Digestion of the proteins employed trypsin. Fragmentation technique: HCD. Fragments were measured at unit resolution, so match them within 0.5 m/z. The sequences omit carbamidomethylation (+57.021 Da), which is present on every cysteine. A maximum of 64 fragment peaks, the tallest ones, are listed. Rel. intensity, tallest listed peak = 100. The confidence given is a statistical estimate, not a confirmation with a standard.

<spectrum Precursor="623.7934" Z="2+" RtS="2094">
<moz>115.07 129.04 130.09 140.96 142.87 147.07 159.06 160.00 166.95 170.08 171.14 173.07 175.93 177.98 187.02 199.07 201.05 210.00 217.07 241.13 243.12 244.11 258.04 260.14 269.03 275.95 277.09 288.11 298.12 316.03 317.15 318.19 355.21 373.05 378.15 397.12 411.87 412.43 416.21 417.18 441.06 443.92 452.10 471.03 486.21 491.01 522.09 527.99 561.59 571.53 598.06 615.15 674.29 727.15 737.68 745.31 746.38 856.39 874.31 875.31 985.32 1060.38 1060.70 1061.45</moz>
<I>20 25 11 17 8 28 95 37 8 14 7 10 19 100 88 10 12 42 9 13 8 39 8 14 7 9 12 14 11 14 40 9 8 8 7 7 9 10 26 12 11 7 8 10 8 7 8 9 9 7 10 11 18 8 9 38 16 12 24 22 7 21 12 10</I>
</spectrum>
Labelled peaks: y1 +K at 147.07, y2 +L at 260.14, y3 +G at 317.15, y4 +V at 416.21, y6 +EE at 674.29, y7 +A at 745.31, y8 +E at 874.31, y10 +GE at 1060.38, b2 +DA at 187.02, b3 +G at 244.11, b4 +E at 373.05, y1-H2O at 129.04, y2-NH3 at 243.12, y8-H2O at 856.39, y9-H2O at 985.32, a2 at 159.06, y7+i at 746.38
Call: DAGEEAEEVGLK - 99%
PTMs: none
Theoretical neutral mass: 1245.5725 Da
Precursor error: -0.2 ppm
Explained intensity: 44%
Residues the ladder does not order: D1-A2